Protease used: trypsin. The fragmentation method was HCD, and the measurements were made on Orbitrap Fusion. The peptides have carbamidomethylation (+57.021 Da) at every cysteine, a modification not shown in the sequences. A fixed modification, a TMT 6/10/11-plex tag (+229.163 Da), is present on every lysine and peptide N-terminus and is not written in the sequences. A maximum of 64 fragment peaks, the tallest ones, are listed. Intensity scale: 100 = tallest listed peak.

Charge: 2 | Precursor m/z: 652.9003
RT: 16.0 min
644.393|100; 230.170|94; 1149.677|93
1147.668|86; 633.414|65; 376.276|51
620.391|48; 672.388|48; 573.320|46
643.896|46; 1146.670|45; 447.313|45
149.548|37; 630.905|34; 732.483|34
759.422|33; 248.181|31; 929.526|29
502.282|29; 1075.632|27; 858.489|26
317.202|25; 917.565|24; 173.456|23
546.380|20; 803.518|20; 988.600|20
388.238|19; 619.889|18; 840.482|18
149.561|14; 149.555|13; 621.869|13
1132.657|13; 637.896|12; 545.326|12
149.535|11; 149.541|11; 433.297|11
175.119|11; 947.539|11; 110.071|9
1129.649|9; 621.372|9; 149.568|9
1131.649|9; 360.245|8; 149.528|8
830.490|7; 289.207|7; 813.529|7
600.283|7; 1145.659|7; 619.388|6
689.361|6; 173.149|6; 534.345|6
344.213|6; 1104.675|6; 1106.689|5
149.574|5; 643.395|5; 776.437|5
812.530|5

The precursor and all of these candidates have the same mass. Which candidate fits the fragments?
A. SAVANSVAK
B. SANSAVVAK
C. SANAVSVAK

Pick C, SANAVSVAK. Per candidate, the matched b and y ions number 12 for A, 12 for B and 16 for C.

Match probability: 0.99
Fragment assignments: 376.276 (y1), 447.313 (y2), 546.380 (y3), 633.414 (y4), 732.483 (y5), 803.518 (y6), 917.565 (y7), 988.600 (y8), 317.202 (b1), 388.238 (b2), 502.282 (b3), 573.320 (b4), 672.388 (b5), 759.422 (b6), 858.489 (b7), 929.526 (b8), 840.482 (b7-H2O), 289.207 (a1), 360.245 (a2), 545.326 (a4), 830.490 (a7), 643.896 (precursor-H2O^2), 644.393 (precursor-NH3^2), 230.170 (whole tag)